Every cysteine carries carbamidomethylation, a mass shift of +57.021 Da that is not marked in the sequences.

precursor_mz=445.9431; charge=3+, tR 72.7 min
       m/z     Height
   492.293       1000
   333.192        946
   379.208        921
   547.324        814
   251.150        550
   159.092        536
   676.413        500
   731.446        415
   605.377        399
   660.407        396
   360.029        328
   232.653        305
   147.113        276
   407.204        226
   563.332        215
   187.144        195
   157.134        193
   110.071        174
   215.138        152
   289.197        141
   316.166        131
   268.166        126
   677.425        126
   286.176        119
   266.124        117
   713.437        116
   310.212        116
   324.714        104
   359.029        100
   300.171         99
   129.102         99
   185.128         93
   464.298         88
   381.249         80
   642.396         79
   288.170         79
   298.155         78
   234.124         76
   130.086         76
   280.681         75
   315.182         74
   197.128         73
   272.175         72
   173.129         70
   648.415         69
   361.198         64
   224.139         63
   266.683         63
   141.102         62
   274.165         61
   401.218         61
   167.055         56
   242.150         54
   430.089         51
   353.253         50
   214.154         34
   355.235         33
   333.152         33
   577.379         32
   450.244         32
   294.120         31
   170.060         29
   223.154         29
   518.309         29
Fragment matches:
147.113: y1 +K
333.192: y2 +W
547.324: y4 +TL
274.165: y4^2
660.407: y5 +L
731.446: y6 +A
251.150: b2 +LH
379.208: b3 +Q
492.293: b4 +L
605.377: b5 +L
676.413: b6 +A
129.102: y1-H2O
130.086: y1-NH3
315.182: y2-H2O
316.166: y2-NH3
642.396: y5-H2O
713.437: y6-H2O
361.198: b3-H2O
223.154: a2
464.298: a4
577.379: a5
648.415: a6
157.134: internal LA-CO
185.128: internal LA
187.144: internal LT-CO
197.128: internal LT-H2O
214.154: internal QL-CO
215.138: internal LT
242.150: internal QL
266.124: internal HQ
268.166: internal ALT-H2O
272.175: internal LW-CO
286.176: internal ALT
300.171: internal LW
355.235: internal QLL
401.218: internal TLW
110.071: H immonium
159.092: W immonium
Suggested sequence: LHQLLALTLWK
Confidence: 99%
Mods: none
Formula: C65H106N16O14
Monoisotopic mass: 1334.8074 Da
Mass error: +0.0 ppm
Matched intensity: 78%
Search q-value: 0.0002
Protein match: Golgi to ER traffic protein 4 homolog (Get4, Q9D1H7)
Taxon: Mus musculus

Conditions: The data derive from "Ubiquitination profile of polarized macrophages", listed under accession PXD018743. Species of origin: Mus musculus. Recorded for this sample: material: macrophages; treatment: interleukin-4; extract: K-ε-GG ubiquitin remnant peptide enrichment. Digestion was done with trypsin. MS2 spectra: HCD, acquired on Q Exactive.